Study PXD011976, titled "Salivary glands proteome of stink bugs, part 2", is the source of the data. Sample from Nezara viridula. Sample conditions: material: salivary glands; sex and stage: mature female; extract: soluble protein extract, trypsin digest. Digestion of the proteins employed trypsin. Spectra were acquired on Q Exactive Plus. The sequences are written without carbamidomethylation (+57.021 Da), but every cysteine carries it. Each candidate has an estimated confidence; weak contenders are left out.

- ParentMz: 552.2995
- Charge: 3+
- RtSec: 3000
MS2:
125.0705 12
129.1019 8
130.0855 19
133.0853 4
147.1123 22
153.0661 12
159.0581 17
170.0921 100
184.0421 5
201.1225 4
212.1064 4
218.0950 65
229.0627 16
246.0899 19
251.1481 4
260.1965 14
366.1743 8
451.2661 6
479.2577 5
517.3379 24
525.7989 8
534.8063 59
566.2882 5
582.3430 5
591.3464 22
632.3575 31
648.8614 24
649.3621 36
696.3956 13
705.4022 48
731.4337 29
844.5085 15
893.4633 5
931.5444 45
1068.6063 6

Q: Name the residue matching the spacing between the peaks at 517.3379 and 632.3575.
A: Between the peaks lies a gap of 115.0196, matching aspartate (D), for which the residue mass is 115.0269.

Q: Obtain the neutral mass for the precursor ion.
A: 1653.877 Da, where the mass equals 3 times (m/z − 1.00728).

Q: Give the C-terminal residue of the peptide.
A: Lysine [K].

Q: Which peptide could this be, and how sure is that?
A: NMLDIHSLVDGSLIK
Confidence: high, 99%

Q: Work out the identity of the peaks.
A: 129.1019 [y1-18]; 130.0855 [y1-17]; 147.1123 [y1]; 201.1225 [internal SL]; 218.0950 [a2]; 229.0627 [b2-17]; 246.0899 [b2]; 251.1481 [internal IH]; 260.1965 [y2]; 366.1743 [internal DIH]; 451.2661 [internal IHSL]; 479.2577 [internal LDIH]; 517.3379 [y5]; 525.7989 [y10-18^2+]; 534.8063 [y10^2+]; 582.3430 [y11-18^2+]; 591.3464 [y11^2+]; 632.3575 [y6]; 648.8614 [y12^2+]; 649.3621 [y12^2+ M+1]; 696.3956 [y13-18^2+]; 705.4022 [y13^2+]; 731.4337 [y7]; 844.5085 [y8]; 931.5444 [y9]; 1068.6063 [y10]

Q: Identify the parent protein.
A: Prolyl endopeptidase (NEZAVI_LOCUS13936, A0A9P0HPH2), residues 400 to 414.

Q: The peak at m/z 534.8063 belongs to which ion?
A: m/z 534.8063 corresponds to y10^2+, i.e. the last 10 residues (HSLVDGSLIK), charge 2+.